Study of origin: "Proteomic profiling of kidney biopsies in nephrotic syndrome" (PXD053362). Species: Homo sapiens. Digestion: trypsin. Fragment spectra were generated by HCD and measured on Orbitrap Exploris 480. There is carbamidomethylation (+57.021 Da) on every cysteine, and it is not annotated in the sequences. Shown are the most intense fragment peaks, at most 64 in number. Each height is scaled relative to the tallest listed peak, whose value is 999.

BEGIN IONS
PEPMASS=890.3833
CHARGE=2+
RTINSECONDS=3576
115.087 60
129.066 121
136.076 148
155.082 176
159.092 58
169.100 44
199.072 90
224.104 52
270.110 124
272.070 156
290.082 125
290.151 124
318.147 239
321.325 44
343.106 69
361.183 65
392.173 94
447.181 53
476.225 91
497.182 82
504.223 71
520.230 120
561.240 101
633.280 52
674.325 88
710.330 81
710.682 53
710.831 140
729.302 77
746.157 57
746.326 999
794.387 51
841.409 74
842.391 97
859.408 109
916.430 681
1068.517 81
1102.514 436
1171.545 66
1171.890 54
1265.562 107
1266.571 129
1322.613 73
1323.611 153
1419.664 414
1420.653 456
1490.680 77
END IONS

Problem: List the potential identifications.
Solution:
1) ECAPGYWGLPEQGCR (confident)

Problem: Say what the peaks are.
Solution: {"136.076": "immonium Y", "155.082": "int(PG)", "159.092": "immonium W", "272.070": "b2-H2O", "290.082": "b2", "318.147": "int(PGY)", "343.106": "b3-H2O", "392.173": "y3", "497.182": "b5-H2O", "504.223": "int(PGYW)", "520.230": "y4", "633.280": "y10 2+", "710.330": "y12 2+", "729.302": "y6-NH3", "746.326": "y6", "841.409": "y7-H2O", "842.391": "y7-NH3", "859.408": "y7", "916.430": "y8", "1102.514": "y9", "1265.562": "y10", "1266.571": "y10 iso1", "1322.613": "y11", "1419.664": "y12", "1490.680": "y13"}